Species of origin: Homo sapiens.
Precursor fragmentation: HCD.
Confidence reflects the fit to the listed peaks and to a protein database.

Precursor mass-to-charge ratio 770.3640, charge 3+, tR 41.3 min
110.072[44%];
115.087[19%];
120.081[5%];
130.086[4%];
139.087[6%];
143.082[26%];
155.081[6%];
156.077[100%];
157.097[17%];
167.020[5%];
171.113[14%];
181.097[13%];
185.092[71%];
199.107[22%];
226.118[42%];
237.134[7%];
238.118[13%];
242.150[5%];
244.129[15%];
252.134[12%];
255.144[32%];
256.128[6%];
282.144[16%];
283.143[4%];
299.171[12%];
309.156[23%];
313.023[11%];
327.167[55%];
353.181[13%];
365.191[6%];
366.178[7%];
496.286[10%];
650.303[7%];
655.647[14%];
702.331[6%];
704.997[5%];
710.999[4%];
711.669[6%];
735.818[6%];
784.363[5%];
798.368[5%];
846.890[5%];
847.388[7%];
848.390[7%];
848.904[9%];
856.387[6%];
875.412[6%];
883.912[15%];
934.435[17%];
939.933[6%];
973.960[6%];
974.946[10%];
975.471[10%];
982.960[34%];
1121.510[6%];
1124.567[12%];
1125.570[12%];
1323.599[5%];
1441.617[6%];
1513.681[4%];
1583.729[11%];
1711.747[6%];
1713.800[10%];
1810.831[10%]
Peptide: AATTPTATYNSDRDNSFLQVH (90%)
Modifications: none
Molecular formula: C98H149N29O36
Calculated mass: 2308.0720 Da
Share of listed intensity explained: 55%
Bond coverage: 9 of 20
From protein: Voltage-dependent calcium channel gamma-2 subunit (CACNG2, Q9Y698)
Species: Homo sapiens
Precursor neutral mass: 2308.070 Da
Order not fixed by the main ion series: T8-F17, L18-Q19
Fragment annotation:
110.072 imm(H)
115.087 a2
120.081 imm(F)
143.082 b2
156.077 y1
171.113 TP-28 internal
181.097 TP-18 internal
199.107 TP internal
226.118 b3-18
237.134 y2-18
242.150 LQ internal
244.129 b3
255.144 y2
327.167 b4-18
365.191 y3-18
366.178 y3-17
496.286 y4
650.303 y11-18^2
848.390 y14^2
883.912 y15^2
934.435 y16^2
973.960 y17-18^2
982.960 y17^2